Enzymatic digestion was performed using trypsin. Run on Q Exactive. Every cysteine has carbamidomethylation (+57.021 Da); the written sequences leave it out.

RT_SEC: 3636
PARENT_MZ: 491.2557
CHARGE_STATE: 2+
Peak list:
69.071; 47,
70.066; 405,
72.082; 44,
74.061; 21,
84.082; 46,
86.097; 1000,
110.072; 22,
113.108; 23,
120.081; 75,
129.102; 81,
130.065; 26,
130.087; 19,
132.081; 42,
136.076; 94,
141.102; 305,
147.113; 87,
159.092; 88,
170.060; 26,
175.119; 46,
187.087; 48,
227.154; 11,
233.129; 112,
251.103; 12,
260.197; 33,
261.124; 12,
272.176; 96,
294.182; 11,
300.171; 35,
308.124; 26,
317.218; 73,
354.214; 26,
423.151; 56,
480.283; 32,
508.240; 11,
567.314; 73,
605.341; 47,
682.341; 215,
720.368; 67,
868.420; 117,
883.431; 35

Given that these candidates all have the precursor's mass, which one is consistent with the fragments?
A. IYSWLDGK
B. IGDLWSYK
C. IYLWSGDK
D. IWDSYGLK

Answer D: IWDSYGLK. b and y ions matched: 2 for A, 2 for B, 3 for C and 8 for D.

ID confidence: 99%
Assignments: [(84.082, "imm K-NH3"), (86.097, "imm L/I"), (129.102, "y1-H2O"), (130.087, "y1-NH3"), (136.076, "imm Y"), (147.113, "y1"), (159.092, "imm W"), (251.103, "int. SY"), (260.197, "y2"), (272.176, "a2"), (300.171, "b2"), (308.124, "int. SYG"), (317.218, "y3"), (423.151, "int. DSYG"), (480.283, "y4"), (567.314, "y5"), (682.341, "y6"), (868.420, "y7")]